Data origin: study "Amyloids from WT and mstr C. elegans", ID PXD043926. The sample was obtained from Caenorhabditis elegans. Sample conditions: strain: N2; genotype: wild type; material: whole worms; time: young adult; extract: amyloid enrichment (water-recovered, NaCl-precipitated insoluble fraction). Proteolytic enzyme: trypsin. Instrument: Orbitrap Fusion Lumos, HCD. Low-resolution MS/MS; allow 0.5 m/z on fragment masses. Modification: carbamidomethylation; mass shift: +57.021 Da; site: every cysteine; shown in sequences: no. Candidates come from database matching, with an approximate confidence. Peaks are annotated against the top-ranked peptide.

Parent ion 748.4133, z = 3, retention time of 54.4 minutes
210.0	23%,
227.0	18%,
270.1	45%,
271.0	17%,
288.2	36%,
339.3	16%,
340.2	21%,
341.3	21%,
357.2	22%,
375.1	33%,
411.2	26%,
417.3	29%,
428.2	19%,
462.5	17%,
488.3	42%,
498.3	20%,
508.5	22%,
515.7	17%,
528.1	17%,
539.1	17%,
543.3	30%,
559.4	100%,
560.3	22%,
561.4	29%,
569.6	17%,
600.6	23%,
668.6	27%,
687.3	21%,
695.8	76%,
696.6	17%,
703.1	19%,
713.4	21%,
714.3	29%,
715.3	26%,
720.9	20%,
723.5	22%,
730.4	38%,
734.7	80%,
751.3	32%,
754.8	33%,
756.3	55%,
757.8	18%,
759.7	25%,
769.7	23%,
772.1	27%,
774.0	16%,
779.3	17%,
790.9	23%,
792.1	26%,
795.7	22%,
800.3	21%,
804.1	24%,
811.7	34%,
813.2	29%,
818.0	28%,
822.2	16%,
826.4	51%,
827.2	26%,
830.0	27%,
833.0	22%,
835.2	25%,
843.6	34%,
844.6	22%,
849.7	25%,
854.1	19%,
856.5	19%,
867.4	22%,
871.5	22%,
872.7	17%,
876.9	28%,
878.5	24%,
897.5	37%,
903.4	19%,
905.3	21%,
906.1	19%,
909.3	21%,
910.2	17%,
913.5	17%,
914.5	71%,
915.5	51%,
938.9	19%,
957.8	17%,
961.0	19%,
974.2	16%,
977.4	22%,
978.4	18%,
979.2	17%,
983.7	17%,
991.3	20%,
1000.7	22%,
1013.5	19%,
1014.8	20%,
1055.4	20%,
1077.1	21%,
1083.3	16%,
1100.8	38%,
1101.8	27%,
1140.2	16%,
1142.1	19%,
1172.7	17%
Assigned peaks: 417.3 (y3 +LER) | 488.3 (y4 +A) | 559.4 (y5 +A) | 730.4 (y6 +K(carb)) | 843.6 (y7 +I) | 914.5 (y8 +A) | 1013.5 (y9 +V) | 1100.8 (y10 +S) | 756.3 (y14^2) | 288.2 (b3 +SSL) | 375.1 (b4 +S) | 561.4 (b6 +SV) | 757.8 (b16^2) | 878.5 (b18^2 +K(carb)A) | 543.3 (b6-H2O) | 560.3 (y5 isotope) | 844.6 (y7 isotope) | 915.5 (y8 isotope) | 1101.8 (y10 isotope)
Rank 1: SSLSSVTAPELASVAIK(carb)AALER
Estimated confidence: strong
Modified residues: carbamylation on K17
Calculated monoisotopic mass: 2242.2169 Da
Error: +0.5 ppm
Intensity explained: 27%
Source protein: Acetyl-CoA acetyltransferase homolog, mitochondrial (kat-1, Q22100)
Residues: 39-60
Taxon: Caenorhabditis elegans
Residues whose order the peaks leave open: S1-L3, S5-V6, T7-A8, P9-A12, L20-R22